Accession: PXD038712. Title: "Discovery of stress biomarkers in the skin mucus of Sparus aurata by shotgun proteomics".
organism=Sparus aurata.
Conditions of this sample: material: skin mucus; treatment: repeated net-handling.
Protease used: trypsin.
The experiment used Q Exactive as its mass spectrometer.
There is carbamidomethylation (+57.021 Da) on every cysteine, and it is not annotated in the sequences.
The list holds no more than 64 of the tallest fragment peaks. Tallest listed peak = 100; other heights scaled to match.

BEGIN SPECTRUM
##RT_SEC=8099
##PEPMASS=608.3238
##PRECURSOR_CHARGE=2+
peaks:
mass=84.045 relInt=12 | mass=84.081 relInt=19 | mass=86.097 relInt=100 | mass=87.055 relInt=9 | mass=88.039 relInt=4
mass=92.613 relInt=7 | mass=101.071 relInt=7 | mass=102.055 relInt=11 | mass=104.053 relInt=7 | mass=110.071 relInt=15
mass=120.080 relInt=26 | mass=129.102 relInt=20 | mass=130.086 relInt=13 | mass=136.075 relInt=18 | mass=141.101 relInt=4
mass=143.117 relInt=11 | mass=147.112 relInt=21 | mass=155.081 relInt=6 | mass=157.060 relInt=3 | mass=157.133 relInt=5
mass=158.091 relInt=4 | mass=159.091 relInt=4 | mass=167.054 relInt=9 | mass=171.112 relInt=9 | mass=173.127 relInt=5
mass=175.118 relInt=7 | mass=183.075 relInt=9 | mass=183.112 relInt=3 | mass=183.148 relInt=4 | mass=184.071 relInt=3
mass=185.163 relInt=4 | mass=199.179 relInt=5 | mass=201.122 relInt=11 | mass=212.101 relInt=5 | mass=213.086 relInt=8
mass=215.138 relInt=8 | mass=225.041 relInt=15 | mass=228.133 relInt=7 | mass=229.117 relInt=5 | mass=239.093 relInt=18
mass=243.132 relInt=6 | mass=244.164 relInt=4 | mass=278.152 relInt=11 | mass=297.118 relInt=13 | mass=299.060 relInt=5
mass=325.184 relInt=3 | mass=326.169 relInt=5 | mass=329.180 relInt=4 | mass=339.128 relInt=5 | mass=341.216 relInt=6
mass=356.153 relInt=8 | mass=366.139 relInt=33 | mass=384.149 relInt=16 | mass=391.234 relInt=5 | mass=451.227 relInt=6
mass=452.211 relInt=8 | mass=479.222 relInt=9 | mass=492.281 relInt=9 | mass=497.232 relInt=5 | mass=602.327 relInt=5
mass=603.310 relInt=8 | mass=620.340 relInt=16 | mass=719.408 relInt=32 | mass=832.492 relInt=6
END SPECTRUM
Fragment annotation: 84.05 a1 | 84.08 K-NH3 immonium | 86.10 L/I immonium | 87.06 N immonium | 101.07 Q immonium | 104.05 M immonium | 129.10 y1-H2O | 130.09 y1-NH3 | 147.11 y1 | 155.08 a2 | 173.13 internal-SL-CO | 183.08 b2 | 183.11 internal-SL-H2O | 201.12 internal-SL | 215.14 internal-TL | 228.13 internal-VQ | 278.15 y2 | 297.12 b3 | 329.18 internal-VQT | 341.22 internal-LVQ | 356.15 a4 | 366.14 b4-H2O | 384.15 b4 | 391.23 y3 | 479.22 b5-H2O | 492.28 y4 | 497.23 b5 | 602.33 y5-H2O | 603.31 y5-NH3 | 620.34 y5 | 719.41 y6 | 832.49 y7
Peptide matches:
- (-17.03)-QANSLVQTLMK | almost certain, 99%
Molecular formula: C52H90N14O17S
Calculated monoisotopic mass: 1214.6329 Da
Precursor error: +0.1 ppm
Protein match: Osteoclast-stimulating factor 1 (myo1eb, A0A671UE07)
Location: 566-576
Taxon: Sparus aurata
Precursor neutral mass: 1214.633 Da
Residues whose order the peaks leave open: Q1-A2